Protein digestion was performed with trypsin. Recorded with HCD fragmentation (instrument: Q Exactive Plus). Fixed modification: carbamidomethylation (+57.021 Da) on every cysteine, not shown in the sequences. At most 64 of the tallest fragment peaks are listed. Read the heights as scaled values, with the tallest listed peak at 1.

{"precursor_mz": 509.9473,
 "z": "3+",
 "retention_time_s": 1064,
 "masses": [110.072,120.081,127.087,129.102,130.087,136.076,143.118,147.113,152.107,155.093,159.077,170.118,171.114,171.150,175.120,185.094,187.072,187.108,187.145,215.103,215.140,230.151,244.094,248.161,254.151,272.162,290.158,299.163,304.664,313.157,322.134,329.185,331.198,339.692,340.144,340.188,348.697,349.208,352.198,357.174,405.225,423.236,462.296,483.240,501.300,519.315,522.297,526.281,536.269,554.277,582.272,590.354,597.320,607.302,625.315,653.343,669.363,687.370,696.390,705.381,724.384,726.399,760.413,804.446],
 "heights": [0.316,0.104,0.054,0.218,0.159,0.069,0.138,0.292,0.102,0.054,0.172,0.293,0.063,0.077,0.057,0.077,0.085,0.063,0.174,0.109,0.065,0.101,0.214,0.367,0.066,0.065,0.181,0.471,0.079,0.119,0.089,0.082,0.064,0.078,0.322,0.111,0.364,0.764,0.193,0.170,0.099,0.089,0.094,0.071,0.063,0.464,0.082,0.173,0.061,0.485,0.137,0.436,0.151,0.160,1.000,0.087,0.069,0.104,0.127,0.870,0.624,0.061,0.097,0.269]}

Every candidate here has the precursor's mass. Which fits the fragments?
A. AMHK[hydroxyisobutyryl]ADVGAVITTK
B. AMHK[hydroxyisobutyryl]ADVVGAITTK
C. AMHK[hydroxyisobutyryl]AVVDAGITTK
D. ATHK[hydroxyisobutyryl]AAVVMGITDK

C, which is AMHK[hydroxyisobutyryl]AVVDAGITTK. Compare the matched b and y ions: 8 for A, 9 for B, 13 for C and 1 for D.

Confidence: fairly confident
Peaks accounted for: [(110.072, "imm(H)"), (129.102, "y1-H2O"), (130.087, "y1-NH3"), (143.118, "AV-CO internal"), (147.113, "y1"), (159.077, "DA-CO internal"), (171.114, "AV internal"), (187.072, "DA internal"), (187.108, "VD-CO internal"), (187.145, "IT-CO internal"), (215.103, "VD internal"), (215.140, "IT internal"), (230.151, "y2-H2O"), (244.094, "DAG internal"), (248.161, "y2"), (254.151, "GIT-H2O internal"), (272.162, "GIT internal"), (313.157, "b5^2+"), (322.134, "b3-H2O"), (331.198, "y3-H2O"), (340.144, "b3"), (349.208, "y3"), (352.198, "HK[hydroxyisobutyryl] internal"), (423.236, "HK[hydroxyisobutyryl]A internal"), (462.296, "y4"), (483.240, "MHK[hydroxyisobutyryl] internal"), (501.300, "y5-H2O"), (519.315, "y5"), (526.281, "a4"), (536.269, "b4-H2O"), (554.277, "b4"), (590.354, "y6"), (597.320, "a5"), (607.302, "b5-H2O"), (625.315, "b5"), (687.370, "y7-H2O"), (696.390, "a6"), (705.381, "y7"), (724.384, "b6"), (804.446, "y8")]